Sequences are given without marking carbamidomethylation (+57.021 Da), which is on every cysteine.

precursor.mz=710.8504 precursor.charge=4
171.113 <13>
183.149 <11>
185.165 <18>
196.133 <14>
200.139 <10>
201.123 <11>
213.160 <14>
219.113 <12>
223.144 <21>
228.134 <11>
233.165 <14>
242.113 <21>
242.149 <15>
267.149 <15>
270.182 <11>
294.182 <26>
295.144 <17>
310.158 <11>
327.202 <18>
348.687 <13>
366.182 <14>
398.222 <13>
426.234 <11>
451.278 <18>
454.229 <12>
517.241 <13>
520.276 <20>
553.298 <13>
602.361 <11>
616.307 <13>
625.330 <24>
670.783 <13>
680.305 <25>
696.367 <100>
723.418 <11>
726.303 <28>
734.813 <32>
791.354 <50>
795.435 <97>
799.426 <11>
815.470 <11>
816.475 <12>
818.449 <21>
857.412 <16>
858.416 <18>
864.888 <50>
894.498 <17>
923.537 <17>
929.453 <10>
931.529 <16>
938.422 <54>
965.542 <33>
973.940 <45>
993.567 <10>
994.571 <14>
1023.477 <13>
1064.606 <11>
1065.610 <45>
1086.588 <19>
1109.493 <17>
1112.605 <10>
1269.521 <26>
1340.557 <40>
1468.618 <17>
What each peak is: 171.113 int GL, 219.113 b4-H2O 2+, 242.149 int IQ, 267.149 int FF-CO, 270.182 int AVV, 294.182 y2, 295.144 int FF, 348.687 b7 2+, 366.182 int AFF, 398.222 b8 2+, 454.229 int PDGLA, 520.276 y4, 553.298 int PDGLAV, 625.330 b6, 670.783 y11 2+, 680.305 y5, 696.367 b7, 726.303 y12-NH3 2+, 734.813 y12 2+, 791.354 y13 2+, 795.435 b8, 864.888 y14 2+, 894.498 b9, 938.422 y15 2+, 965.542 b10, 973.940 y16 2+, 1023.477 y17 2+, 1109.493 y9, 1112.605 b11, 1269.521 y10, 1340.557 y11, 1468.618 y12
Proposed sequence: NKPDGLAVVAFFIQACGEKDCPEFK, confident, 99%
Formula: C127H194N32O38S2
Calculated monoisotopic mass: 2839.3673 Da
Bonds covered: 14 of 24
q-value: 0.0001
Organism: Drosophila melanogaster
Observed mass: 2839.372 Da
Order not shown by the fragments: N1-L6, G17-D20, P22-E23, F24-K25
Probable co-eluting peptide: SPGIAASLLSISFR/2 at m/z 709.90, with 242.113 b3, 426.234 b5, 993.567 y9, 1064.606 y10

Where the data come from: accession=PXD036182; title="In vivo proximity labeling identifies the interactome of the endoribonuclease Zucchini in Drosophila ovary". Species of origin: Drosophila melanogaster. The sample: material: ovary; genotype: transgenic Zucchini-TurboID; treatment: bait: Zucchini-TurboID; extract: streptavidin-enriched biotinylated peptides. Proteins were proteolysed with trypsin. Fragmentation by HCD; spectra measured on Orbitrap Eclipse.